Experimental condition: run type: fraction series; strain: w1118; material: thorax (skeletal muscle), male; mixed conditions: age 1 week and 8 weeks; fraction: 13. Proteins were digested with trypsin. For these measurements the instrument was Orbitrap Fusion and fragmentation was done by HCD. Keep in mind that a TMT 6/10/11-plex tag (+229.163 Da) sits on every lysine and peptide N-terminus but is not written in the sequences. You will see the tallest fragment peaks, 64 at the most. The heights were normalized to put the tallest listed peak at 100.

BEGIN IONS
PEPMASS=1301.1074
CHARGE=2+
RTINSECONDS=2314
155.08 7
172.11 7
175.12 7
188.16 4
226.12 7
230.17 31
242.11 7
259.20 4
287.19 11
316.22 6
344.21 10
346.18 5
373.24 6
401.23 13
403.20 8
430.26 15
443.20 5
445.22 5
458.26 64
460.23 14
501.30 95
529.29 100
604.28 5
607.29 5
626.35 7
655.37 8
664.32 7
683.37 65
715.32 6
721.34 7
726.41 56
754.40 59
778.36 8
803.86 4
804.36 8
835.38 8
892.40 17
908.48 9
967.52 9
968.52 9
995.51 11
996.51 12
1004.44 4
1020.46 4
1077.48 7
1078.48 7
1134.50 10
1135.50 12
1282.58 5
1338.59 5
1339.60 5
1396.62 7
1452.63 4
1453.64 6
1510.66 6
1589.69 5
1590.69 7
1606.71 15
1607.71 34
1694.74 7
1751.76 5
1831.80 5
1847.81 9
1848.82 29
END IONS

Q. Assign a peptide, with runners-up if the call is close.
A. {"GGGGAPGAPGSPGGGGFGGQGGGGGFGGGGGR": "99%"}

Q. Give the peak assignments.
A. 155.08 internal-PG | 175.12 y1 | 226.12 internal-GAP | 230.17 tag ion | 242.11 internal-PGS | 259.20 a1 | 287.19 b1 | 316.22 a2 | 344.21 b2 | 346.18 y4 | 373.24 a3 | 401.23 b3 | 403.20 y5 | 430.26 a4 | 443.20 y6-NH3 | 458.26 b4 | 460.23 y6 | 501.30 a5 | 529.29 b5 | 607.29 y7 | 626.35 b6 | 655.37 a7 | 664.32 y8 | 683.37 b7 | 721.34 y9 | 726.41 a8 | 754.40 b8 | 778.36 y10 | 803.86 y21^2 | 835.38 y11 | 892.40 y12 | 908.48 b10 | 967.52 a11 | 968.52 a11 13C | 995.51 b11 | 996.51 b11 13C | 1020.46 y13 | 1077.48 y14 | 1078.48 y14 13C | 1134.50 y15 | 1135.50 y15 13C | 1338.59 y17 | 1339.60 y17 13C | 1452.63 y19 | 1453.64 y19 13C | 1589.69 y21-NH3 | 1590.69 y21-NH3 13C | 1606.71 y21 | 1847.81 y24

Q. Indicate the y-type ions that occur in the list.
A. y1, y4, y5, y6, y7, y8, y9, y10, y11, y12, y13, y14, y15, y17, y19, y21 and y24.

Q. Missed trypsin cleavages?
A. Count: 0.

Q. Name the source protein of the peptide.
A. Cuticular protein 47Ef, isoform C (Cpr47Ef, A1Z8H7), residues 360 to 391 (not unique: other genes encoding it, 1).